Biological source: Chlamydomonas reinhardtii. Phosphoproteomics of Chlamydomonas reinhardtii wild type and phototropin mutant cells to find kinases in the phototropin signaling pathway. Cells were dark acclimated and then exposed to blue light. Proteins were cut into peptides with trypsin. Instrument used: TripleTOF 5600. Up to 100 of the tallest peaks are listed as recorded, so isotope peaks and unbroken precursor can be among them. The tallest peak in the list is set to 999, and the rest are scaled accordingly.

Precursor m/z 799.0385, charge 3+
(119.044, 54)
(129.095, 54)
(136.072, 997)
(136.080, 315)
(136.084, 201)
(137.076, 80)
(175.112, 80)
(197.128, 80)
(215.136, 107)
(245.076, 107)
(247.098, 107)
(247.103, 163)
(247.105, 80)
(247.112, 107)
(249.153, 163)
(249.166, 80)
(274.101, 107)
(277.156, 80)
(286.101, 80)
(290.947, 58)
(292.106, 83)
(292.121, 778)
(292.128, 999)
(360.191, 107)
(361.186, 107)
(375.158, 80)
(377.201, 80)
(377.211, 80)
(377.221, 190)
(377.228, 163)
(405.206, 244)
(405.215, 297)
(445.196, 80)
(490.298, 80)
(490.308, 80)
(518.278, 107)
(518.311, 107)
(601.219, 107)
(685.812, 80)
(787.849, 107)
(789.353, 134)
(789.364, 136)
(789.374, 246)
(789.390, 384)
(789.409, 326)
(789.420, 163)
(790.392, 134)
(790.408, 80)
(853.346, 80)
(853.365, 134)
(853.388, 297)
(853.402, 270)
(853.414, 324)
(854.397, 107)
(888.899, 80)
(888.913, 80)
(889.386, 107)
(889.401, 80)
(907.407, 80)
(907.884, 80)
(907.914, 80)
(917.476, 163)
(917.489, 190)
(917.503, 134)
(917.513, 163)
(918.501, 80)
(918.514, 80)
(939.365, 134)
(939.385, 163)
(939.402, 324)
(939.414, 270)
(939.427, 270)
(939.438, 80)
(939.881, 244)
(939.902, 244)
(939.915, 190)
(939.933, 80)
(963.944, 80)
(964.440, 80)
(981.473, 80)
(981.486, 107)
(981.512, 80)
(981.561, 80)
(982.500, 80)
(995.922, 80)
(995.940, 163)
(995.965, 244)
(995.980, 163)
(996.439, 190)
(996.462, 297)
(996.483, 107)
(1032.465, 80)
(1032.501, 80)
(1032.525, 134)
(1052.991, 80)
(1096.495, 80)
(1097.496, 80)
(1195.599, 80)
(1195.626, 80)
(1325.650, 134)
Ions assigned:
* 292.128 = b3
* 361.186 = y3
* 377.221 = a4
* 405.215 = b4
* 445.196 = y4-NH3
* 685.812 = y11-H2O^2+
* 787.849 = y13^2+
* 789.390 = y7-CH4SO
* 790.392 = y7-CH4SO isotope
* 853.388 = y7
* 854.397 = y7 isotope
* 917.489 = y8-CH4SO
* 939.402 = y16^2+
* 963.944 = y17-CH4SO^2+
* 964.440 = y17-CH4SO^2+ isotope
* 981.486 = y8
* 995.940 = y17^2+
* 996.439 = y17^2+ isotope
* 1096.495 = y9
* 1097.496 = y9 isotope
Candidates: {"GAYLLTSDADEYDKPFM(ox)TGER": "90%"}
Mods: oxidation on M17
Precursor mass error: +10.5 ppm
Explained intensity: 26%
Cleavages seen: 8 of 20
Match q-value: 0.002
Measured neutral mass: 2394.094 Da
Peptide ends: one end was not made by the enzyme
Residues whose order the peaks leave open: G1-Y3, T6-D8, A9-Y12, P15-T18, G19-R21